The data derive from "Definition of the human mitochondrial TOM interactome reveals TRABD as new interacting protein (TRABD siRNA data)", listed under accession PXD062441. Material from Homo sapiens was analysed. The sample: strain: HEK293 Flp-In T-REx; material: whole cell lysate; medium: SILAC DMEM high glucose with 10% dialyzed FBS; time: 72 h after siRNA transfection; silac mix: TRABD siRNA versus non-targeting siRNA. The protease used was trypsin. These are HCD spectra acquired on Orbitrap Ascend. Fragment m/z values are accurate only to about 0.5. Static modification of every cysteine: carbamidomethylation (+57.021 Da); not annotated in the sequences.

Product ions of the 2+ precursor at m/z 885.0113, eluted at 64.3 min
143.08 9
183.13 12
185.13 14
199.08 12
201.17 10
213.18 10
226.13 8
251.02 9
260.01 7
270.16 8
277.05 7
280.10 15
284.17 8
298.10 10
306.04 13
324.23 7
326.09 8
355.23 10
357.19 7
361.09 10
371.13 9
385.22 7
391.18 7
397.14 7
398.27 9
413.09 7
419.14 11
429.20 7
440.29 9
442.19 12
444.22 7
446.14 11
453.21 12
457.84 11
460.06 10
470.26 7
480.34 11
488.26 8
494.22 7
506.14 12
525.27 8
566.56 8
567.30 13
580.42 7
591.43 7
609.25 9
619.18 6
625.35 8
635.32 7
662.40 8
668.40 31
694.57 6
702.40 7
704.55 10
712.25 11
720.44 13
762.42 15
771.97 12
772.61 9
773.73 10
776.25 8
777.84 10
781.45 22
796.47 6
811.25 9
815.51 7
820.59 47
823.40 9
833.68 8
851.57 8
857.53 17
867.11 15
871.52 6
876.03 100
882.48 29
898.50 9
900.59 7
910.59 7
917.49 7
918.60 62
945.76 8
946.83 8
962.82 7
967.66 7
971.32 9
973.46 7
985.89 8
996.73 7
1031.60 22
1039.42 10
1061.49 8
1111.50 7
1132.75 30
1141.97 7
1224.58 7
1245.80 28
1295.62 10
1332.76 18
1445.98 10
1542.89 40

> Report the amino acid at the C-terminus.
It is arginine (R).

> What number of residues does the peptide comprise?
It has 16 residues.

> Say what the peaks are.
  185.13 y1
  284.17 y2
  480.34 y4
  567.30 y5
  668.40 y6
  781.45 y7
  918.60 y8
  460.06 y8^2
  1031.60 y9
  1132.75 y10
  1245.80 y11
  1332.76 y12
  1445.98 y13
  1542.89 y14
  771.97 y14^2
  820.59 y15^2
  324.23 b3
  851.57 b8
  900.59 y8-H2O
  306.04 b3-H2O
  419.14 b4-H2O
  720.44 b7-H2O
  199.08 a2
  876.03 precursor-H2O^2

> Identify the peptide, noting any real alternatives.
EPPLSLTIHLTSPVVR(+10.01)
Certainty: 99%

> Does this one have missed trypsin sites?
None were missed.

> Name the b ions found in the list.
b3 and b8.

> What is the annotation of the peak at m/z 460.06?
The peak at m/z 460.06 is y8^2: the last 8 residues (HLTSPVVR), charge 2+.